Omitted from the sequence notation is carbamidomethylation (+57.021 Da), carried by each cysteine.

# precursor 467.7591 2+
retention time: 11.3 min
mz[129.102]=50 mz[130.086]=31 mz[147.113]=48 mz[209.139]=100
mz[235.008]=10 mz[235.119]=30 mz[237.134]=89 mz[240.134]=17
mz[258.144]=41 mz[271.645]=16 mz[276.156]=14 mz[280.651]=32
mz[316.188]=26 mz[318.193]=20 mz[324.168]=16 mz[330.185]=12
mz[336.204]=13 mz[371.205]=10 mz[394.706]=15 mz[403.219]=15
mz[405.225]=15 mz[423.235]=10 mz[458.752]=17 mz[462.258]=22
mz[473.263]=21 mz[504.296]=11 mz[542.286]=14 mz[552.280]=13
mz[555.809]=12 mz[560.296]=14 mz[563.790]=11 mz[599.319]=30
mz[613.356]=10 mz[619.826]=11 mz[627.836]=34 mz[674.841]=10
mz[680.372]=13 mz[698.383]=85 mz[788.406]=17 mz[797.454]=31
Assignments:
y1: 147.113
y2: 276.156
y4: 462.258
y5: 599.319
y6: 698.383
y7: 797.454
b2: 237.134
b3: 336.204
b4: 473.263
b5: 560.296
b5^2: 280.651
b6^2: 330.185
b7: 788.406
b7^2: 394.706
y1-H2O: 129.102
y1-NH3: 130.086
y2-H2O: 258.144
y6-H2O: 680.372
b3-H2O: 318.193
b5-H2O: 542.286
b5-H2O^2: 271.645
a2: 209.139
prec-H2O^2: 458.752
int VHS: 324.168
int VVHS: 423.235
Peptide call: HVVHSVEK
Posterior probability: 0.99
Calculated mass: 933.5032 Da
Mass error: +0.5 ppm
Bonds covered: 7 of 7
Source protein: Splicing factor, arginine/serine-rich 15 isoform X1 (LOC113505932, A0A7E5WVQ1)
Position in protein: 44-51
Organism: Trichoplusia ni
Measured neutral mass: 933.504 Da

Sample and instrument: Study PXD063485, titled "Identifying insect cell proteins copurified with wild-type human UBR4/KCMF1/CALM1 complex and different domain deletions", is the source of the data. Source species: Trichoplusia ni. Experimental condition: strain: High Five cells; material: purified recombinant human UBR4/KCMF1/CALM1 complex with copurified insect proteins; extract: HisTrap affinity and size-exclusion purification. Protease used: trypsin. Measured on Orbitrap Exploris 480 (HCD).